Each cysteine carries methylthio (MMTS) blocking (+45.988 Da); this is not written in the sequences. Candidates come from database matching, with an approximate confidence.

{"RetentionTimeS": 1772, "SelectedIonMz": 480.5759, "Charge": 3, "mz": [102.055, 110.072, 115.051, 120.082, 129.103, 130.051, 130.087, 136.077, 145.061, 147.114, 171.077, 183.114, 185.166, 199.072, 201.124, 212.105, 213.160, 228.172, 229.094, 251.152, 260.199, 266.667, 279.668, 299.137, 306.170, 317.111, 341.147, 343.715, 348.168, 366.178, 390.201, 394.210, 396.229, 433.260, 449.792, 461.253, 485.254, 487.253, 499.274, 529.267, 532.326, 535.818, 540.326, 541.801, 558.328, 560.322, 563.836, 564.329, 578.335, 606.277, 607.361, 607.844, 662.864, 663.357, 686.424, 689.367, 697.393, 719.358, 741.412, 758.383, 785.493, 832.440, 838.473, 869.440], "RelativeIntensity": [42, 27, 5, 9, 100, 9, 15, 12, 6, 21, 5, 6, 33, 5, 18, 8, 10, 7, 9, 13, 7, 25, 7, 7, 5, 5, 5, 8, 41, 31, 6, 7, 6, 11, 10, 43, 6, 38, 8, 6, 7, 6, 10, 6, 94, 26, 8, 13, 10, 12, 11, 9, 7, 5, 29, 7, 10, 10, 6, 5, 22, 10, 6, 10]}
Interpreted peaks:
* 147.114 = y(1) +K
* 606.277 = y(5)
* 719.358 = y(6) +L
* 832.440 = y(7) +I
* 485.254 = y(8)^2+ +H
* 541.801 = y(9)^2+ +L
* 229.094 = b(2) +NN
* 129.103 = y(1)-18
* 130.087 = y(1)-17
* 102.055 = Imm-E
* 110.072 = Imm-H
Ranked matches:
1. NNELHILDEQSK | probable, 90%
PTMs: none | Calculated mass: 1438.7052 Da | Cleavages seen: 7 of 11 | Protein: ER membrane protein complex subunit 1 (EMC1, P25574) | Organism: Saccharomyces cerevisiae

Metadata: The sample was prepared from Saccharomyces cerevisiae. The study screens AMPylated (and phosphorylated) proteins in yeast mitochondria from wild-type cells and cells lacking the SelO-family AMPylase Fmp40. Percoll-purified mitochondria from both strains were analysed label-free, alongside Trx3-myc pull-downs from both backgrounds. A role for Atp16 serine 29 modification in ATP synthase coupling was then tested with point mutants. Recorded for this sample: material: mitochondria; method: Orbitrap Exploris 480, DDA positive mode. Proteins were digested with trypsin.